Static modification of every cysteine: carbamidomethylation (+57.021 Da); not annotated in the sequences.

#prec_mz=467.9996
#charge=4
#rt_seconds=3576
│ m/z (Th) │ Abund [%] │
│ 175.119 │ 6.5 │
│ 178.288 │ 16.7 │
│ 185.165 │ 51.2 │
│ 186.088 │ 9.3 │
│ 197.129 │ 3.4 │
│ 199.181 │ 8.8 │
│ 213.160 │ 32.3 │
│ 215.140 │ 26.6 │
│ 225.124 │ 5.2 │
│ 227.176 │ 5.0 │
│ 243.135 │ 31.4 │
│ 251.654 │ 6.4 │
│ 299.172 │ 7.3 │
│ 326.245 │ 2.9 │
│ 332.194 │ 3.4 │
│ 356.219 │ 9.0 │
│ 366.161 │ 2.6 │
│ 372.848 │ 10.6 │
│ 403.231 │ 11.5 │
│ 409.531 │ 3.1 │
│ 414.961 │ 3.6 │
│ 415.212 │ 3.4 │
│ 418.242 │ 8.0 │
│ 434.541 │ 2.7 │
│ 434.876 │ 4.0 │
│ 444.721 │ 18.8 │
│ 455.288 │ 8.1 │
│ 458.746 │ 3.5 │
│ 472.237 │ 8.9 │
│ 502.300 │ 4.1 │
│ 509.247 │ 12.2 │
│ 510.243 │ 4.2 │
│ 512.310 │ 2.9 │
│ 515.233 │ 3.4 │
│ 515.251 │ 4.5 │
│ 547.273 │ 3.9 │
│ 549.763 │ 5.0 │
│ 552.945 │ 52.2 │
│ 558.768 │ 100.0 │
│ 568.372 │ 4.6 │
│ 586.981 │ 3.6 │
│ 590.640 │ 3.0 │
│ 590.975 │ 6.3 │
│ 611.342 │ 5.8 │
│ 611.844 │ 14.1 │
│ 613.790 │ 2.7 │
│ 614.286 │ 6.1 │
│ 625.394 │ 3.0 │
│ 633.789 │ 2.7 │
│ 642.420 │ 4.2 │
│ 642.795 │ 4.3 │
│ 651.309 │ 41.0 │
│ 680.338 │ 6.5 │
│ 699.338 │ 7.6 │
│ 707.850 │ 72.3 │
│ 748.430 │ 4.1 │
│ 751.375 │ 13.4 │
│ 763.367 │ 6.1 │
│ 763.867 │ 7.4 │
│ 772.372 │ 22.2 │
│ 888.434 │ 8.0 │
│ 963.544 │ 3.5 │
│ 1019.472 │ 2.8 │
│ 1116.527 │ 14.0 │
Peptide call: VLLELGQPMHAFDKDR
How sure: confident
PTMs: none; Molecular formula: C83H133N23O24S; Error: +4.2 ppm; Share of listed intensity explained: 86%; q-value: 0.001; Protein match: Phenylalanine--tRNA ligase beta subunit (pheT, Q8XE32); Protein positions: 256-271; Species: Escherichia coli; Neutral mass: 1867.969 Da; Residues the ladder does not order: F12-D13, K14-D15
Assignments: {"y1": 175.119, "y3": 418.242, "y5": 680.338, "y6": 751.375, "y7": 888.434, "y7²⁺": 444.721, "y8": 1019.472, "y8²⁺": 510.243, "y9": 1116.527, "y9²⁺": 558.768, "y9³⁺": 372.848, "y11²⁺": 651.309, "y11³⁺": 434.541, "y12²⁺": 707.850, "y12³⁺": 472.237, "y13²⁺": 772.372, "y13³⁺": 515.251, "y14³⁺": 552.945, "y14⁴⁺": 414.961, "y15³⁺": 590.640, "b2": 213.160, "b3": 326.245, "b4": 455.288, "b5": 568.372, "b6": 625.394, "y9-H2O²⁺": 549.763, "y10-H2O²⁺": 613.790, "y10-NH3²⁺": 614.286, "y11-NH3²⁺": 642.795, "y12-NH3²⁺": 699.338, "y13-H2O²⁺": 763.367, "b9-H2O": 963.544, "a2": 185.165, "int. GQ": 186.088, "int. LL-CO": 199.181, "int. LE-CO": 215.140, "int. LE-H2O": 225.124, "int. LL": 227.176, "int. LE": 243.135, "int. LGQ": 299.172, "int. LLE": 356.219, "int. PMH": 366.161, "y14⁴⁺+i": 415.212, "y11³⁺+i": 434.876, "y15³⁺+i": 590.975, "y13-H2O²⁺+i": 763.867}

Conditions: Source species: Escherichia coli. Conditions of this sample: fraction: peptide SEC fraction 9. Digestion enzyme: trypsin. The instrument in this experiment was Orbitrap Fusion Lumos; ions were fragmented by HCD.